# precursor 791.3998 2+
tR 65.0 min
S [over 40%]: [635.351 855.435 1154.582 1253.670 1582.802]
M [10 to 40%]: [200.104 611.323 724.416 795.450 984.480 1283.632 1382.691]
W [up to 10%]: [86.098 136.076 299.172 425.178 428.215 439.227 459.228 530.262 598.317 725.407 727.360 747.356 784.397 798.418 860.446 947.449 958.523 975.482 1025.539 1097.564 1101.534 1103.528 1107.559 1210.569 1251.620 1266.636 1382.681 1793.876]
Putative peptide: AQVEGLEGYPVYTR - secure
Chemical formula: C71H108N18O23; Theoretical neutral mass: 1580.7835 Da; Error: +1.0 ppm; Intensity explained: 51%
Labelled peaks: {"y3 +YTR": 439.227, "y5 +PV": 635.351, "y6 +Y": 798.418, "y7 +G": 855.435, "y8 +E": 984.480, "y9 +L": 1097.564, "y10 +G": 1154.582, "y11 +E": 1283.632, "y12 +V": 1382.691, "b2 +AQ": 200.104, "b3 +V": 299.172, "b4 +E": 428.215, "b6 +GL": 598.317, "b7 +E": 727.360, "b8 +G": 784.397, "b9 +Y": 947.449, "y13-NH3²⁺": 747.356, "imm. L/I": 86.098, "imm. Y": 136.076}

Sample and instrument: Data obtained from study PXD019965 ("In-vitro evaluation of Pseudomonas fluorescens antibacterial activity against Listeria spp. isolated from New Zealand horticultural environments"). The analysed material came from Pseudomonas fluorescens. Cultures grown 24 h in BHI broth, pelleted; whole-cell lysates urea-denatured, cysteines alkylated with iodoacetamide, trypsin digested; nanoLC-MS/MS on TripleTOF 6600 with information-dependent acquisition, ProteinPilot search against UniProt P. fluorescens. Sample details: material: cells; medium: BHI broth; time: 24 h growth; extract: whole-cell lysate, tryptic digest. The digest was prepared with trypsin. Which instrument? TripleTOF 6600.